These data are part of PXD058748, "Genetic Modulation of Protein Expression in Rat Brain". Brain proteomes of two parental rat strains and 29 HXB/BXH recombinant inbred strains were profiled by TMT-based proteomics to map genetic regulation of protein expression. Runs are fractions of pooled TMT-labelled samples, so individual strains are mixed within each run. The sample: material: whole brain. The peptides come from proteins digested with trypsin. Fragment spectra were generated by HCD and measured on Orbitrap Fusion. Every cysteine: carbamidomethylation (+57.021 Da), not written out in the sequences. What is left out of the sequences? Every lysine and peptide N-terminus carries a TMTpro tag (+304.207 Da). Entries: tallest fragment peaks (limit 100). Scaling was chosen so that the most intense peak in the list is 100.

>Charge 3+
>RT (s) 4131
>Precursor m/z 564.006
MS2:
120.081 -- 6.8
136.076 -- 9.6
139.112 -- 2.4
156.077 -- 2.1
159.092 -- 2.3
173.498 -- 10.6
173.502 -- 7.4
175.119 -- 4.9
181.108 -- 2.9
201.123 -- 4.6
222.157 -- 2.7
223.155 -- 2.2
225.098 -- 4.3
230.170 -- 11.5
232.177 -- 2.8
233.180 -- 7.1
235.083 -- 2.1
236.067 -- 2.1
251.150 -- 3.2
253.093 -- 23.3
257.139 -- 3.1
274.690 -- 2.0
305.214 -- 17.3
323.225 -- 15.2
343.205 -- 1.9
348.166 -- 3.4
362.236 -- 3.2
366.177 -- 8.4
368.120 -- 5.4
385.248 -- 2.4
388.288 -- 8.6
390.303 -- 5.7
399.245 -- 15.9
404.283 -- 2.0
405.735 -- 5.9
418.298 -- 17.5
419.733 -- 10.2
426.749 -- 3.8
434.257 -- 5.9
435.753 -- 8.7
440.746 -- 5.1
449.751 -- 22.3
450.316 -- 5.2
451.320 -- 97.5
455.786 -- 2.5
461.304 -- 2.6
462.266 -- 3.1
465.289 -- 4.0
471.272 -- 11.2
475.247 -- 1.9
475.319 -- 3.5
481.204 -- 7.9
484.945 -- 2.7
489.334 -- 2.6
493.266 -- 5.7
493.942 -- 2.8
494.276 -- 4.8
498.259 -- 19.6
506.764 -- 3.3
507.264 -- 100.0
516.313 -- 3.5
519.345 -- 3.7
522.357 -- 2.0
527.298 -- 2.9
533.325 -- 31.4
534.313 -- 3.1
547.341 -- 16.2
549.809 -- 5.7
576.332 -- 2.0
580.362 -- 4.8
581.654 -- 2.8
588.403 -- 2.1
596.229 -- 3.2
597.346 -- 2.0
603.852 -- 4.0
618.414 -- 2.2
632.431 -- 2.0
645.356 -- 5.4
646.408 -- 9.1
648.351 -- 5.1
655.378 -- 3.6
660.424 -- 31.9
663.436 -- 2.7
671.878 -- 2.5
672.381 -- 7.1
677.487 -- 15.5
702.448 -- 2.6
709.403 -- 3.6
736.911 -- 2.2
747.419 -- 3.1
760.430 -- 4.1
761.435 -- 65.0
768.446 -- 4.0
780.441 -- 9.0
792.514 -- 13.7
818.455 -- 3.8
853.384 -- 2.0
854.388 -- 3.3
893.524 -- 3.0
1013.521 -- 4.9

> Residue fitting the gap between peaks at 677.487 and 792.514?
That is a gap of 115.027, so it matches aspartate (D) (residue mass 115.027).

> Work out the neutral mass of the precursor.
Mass (neutral) 1688.996 Da, computed as (m/z − 1.00728) × 3.

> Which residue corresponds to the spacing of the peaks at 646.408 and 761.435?
The gap amounts to 115.027; the matching residue is aspartate (D) at residue mass 115.027.

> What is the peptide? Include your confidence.
IDLDHDLIK
Reliability: 0.99
Could also be: -

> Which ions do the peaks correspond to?
y1+	451.32
y3+	677.49
y4+	792.51
y5++	465.29
b1+	418.30
b2+	533.33
b3+	646.41
b4+	761.44
b5++	449.75
b6+	1013.52
b6++	507.26
b5-H2O++	440.75
b6-H2O++	498.26
a1+	390.30
a3+	618.41
int(DH-CO)	225.10
int(DH)	253.09
int(LDH)	366.18
int(DHD)	368.12
int(DLDH)	481.20
intact tag	305.21

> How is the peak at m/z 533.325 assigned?
The peak at m/z 533.325 is b2+: the first 2 residues (ID), charge 1+.

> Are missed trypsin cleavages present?
No missed sites.

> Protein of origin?
E3 ubiquitin/ISG15 ligase TRIM25 (Trim25, Q6P7B3), residues 326 to 334.